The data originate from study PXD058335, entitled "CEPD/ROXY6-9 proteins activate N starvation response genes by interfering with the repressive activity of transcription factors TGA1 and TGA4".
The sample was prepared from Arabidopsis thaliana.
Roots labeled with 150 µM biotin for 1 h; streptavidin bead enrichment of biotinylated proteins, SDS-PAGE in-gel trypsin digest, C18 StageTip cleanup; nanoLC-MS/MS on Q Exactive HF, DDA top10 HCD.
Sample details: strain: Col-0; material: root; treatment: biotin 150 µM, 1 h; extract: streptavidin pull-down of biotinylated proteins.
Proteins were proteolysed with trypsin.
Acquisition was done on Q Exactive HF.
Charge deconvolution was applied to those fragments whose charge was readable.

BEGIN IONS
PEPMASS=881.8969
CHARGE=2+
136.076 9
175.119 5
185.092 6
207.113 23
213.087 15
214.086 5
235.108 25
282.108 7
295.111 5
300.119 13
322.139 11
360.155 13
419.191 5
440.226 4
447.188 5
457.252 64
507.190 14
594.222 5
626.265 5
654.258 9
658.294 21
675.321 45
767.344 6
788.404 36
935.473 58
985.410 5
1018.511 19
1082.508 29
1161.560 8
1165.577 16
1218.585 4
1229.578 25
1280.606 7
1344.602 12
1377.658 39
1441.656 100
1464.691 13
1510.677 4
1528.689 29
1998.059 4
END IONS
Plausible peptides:
#1 AYSPDFM[Oxidation]FIW[Dioxidation]PNAR: 0.90
PTMs: oxidation on M7 and dioxidation on W10; Formula: C82H111N19O23S; Theoretical neutral mass: 1761.7821 Da; Neutral mass: 1761.779 Da; Order taken from the database: A1-Y2, P11-A13
Assignments: y1+ at 175.119, y4+ at 457.252, y5+ at 675.321, y6+ at 788.404, y7+ at 935.473, y8+ at 1082.508, y9+ at 1229.578, y10+ at 1344.602, y11+ at 1441.656, y12+ at 1528.689, b2+ at 235.108, b3+ at 322.139, b4+ at 419.191, y4-NH3+ at 440.226, y5-NH3+ at 658.294, y8-CH4SO+ at 1018.511, y9-CH4SO+ at 1165.577, y10-CH4SO+ at 1280.606, y11-CH4SO+ at 1377.658, y12-CH4SO+ at 1464.691, y12-H2O+ at 1510.677, a2+ at 207.113, internal SP at 185.092, internal PD at 213.087, internal SPD-H2O at 282.108, internal FM[Oxidation] at 295.111, internal SPD at 300.119, internal PDF at 360.155, internal SPDF at 447.188, internal PDFM[Oxidation] at 507.190, internal M[Oxidation]FIW[Dioxidation] at 626.265, internal PDFM[Oxidation]F at 654.258, internal PDFM[Oxidation]FI at 767.344, Imm-Y at 136.076